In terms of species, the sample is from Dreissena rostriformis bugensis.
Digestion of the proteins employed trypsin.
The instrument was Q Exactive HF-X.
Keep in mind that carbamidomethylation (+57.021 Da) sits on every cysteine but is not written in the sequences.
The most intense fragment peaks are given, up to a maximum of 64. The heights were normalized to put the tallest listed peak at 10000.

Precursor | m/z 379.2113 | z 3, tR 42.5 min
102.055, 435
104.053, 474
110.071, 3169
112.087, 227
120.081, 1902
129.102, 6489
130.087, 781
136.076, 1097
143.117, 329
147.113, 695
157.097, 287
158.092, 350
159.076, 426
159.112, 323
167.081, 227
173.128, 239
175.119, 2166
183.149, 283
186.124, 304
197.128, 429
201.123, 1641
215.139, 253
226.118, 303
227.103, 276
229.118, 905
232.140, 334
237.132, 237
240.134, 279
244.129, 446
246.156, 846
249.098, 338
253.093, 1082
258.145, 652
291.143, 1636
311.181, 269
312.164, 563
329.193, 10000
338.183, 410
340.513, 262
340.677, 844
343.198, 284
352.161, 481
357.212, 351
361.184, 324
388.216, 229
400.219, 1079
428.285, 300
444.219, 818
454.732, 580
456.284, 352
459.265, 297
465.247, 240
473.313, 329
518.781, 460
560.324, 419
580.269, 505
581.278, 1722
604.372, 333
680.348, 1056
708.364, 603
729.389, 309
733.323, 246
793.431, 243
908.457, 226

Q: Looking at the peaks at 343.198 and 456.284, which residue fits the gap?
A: A gap of 113.086 fits leucine or isoleucine (L/I), residue mass 113.084.

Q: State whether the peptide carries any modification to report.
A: The answer is no.

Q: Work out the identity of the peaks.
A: immonium H = 110.071; immonium R-NH3 = 112.087; y1-NH3 = 158.092; y1 = 175.119; int DI-CO = 201.123; int DI = 229.118; y2 = 232.140; int KD = 244.129; int HD = 253.093; y5++ = 291.143; y3-H2O = 311.181; y3-NH3 = 312.164; y3 = 329.193; y6++ = 340.677; b3 = 343.198; int VHD = 352.161; int KDI = 357.212; y7-H2O++ = 388.216; a4 = 428.285; y4 = 444.219; y8++ = 454.732; b4 = 456.284; int DIVH = 465.247; y9++ = 518.781; y5 = 581.278; y6 = 680.348; y7 = 793.431; y8 = 908.457

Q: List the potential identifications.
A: VKDIVHDPGR
Conf.: firm, 99%

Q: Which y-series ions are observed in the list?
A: y1, y2, y3, y4, y5, y6, y7, y8 and y9.

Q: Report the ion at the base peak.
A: The peak at m/z 329.193 belongs to y3, i.e. the last 3 residues (PGR), charge 1+.

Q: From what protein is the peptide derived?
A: Large ribosomal subunit protein uL2 (DPMN_139097, A0A9D4G8E8, Dreissena polymorpha), residues 45 to 54.

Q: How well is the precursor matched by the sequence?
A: The mass error is -2.2 ppm, as the calculated m/z is 379.2121.